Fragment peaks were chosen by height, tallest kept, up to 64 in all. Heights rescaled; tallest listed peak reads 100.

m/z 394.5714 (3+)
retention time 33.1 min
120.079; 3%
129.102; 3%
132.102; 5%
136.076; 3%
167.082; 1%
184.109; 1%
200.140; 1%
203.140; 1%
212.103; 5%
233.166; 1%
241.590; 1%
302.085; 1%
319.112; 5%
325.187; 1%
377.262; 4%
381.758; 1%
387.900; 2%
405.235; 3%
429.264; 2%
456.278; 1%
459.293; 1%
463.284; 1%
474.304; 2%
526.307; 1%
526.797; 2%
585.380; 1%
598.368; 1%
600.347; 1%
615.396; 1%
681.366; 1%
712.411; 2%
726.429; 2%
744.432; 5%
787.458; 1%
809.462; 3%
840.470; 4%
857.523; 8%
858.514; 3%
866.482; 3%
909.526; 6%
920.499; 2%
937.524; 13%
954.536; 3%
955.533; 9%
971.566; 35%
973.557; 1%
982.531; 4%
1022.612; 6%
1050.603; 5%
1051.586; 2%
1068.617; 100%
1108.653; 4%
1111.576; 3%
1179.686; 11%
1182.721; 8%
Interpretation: IPNLERAKGAL
Estimated confidence: 99%
Molecular formula: C52H92N16O15
Intensity explained: 62%
Precursor neutral mass: 1180.692 Da
Order not fixed by the main ion series: A7-G9
Peak identities: 132.102: y1, 203.140: y2, 459.293: y5, 615.396: y6, 744.432: y7, 857.523: y8, 429.264: y8++, 971.566: y9, 1068.617: y10, 325.187: b3, 1050.603: b10, 598.368: y6-NH3, 726.429: y7-H2O, 954.536: y9-NH3, 1051.586: y10-NH3, 1022.612: a10, 184.109: internal PN-CO, 200.140: internal AK, 212.103: internal PN, 681.366: internal PNLERA

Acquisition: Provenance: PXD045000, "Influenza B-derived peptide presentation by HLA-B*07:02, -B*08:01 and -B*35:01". This sample is of Homo sapiens origin. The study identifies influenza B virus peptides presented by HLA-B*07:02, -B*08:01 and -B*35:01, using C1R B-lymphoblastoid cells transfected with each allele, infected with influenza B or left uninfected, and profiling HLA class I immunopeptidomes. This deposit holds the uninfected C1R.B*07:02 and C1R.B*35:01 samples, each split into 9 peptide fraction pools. Sample conditions: strain: C1R.B*07:02; material: B-lymphoblastoid cells; genotype: transfected with HLA-B*07:02; treatment: uninfected; extract: HLA class I peptides immunopurified with W6/32 antibody; fraction: pool 6. Prep note: protease digestion skipped. Measurements were performed with Q Exactive as the instrument.